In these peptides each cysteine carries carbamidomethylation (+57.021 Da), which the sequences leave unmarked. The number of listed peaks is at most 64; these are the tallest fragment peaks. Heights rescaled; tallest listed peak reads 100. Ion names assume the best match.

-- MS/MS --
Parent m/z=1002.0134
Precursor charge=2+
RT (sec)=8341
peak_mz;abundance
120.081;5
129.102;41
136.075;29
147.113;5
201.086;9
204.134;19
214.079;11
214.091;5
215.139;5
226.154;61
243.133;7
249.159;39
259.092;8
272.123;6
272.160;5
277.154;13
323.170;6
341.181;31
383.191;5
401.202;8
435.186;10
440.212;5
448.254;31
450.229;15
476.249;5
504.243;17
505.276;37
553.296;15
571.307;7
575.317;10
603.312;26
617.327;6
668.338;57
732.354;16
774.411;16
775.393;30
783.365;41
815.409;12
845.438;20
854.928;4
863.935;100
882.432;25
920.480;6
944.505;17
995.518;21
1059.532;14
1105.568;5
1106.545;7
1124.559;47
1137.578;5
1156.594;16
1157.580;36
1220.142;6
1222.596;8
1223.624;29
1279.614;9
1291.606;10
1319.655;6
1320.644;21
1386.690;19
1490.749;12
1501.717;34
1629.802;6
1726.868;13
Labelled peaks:
147.113  y1 +K
204.134  y2 +G
448.254  y4 +PF
505.276  y5 +G
668.338  y6 +Y
783.365  y7 +D
882.432  y8 +V
995.518  y9 +L
1124.559  y10 +E
1223.624  y11 +V
1386.690  y12 +Y
1501.717  y13 +D
1629.802  y14 +K
815.409  y14^2
1726.868  y15 +P
863.935  y15^2
920.480  y16^2 +L
277.154  b2 +YL
617.327  b5 +PKD
129.102  y1-H2O
1106.545  y10-H2O
603.312  y11-H2O^2
854.928  y15-H2O^2
249.159  a2
215.139  int(EL-CO)
226.154  int(PK)
243.133  int(EL)
341.181  int(PKD)
435.186  int(VDYG)
504.243  int(PKDY)
732.354  int(PKDYVE)
120.081  immonium F
136.075  immonium Y
Proposed peptide: YLPKDYVELVDYGPFGK (99%)
Modifications: none
Elemental formula: C97H139N19O27
Mass error: +1.7 ppm
Matched intensity: 70%
Bonds covered: 15 of 16
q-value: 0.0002
Precursor neutral mass: 2002.012 Da
Stretches of unproven order: P14-F15

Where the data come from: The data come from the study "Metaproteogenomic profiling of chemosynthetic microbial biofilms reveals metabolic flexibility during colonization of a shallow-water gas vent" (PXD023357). The sample: organism: microbial mat metagenome (Epsilon- and Gammaproteobacteria); material: filamentous microbial biofilm; setting: shallow-water marine gas vent, about 3 m depth; extract: total protein, Laemmli buffer and urea, in-gel trypsin digest; method: label-free nanoLC-MS/MS, C18, Q Exactive HF, data-dependent acquisition. For digestion, trypsin was used.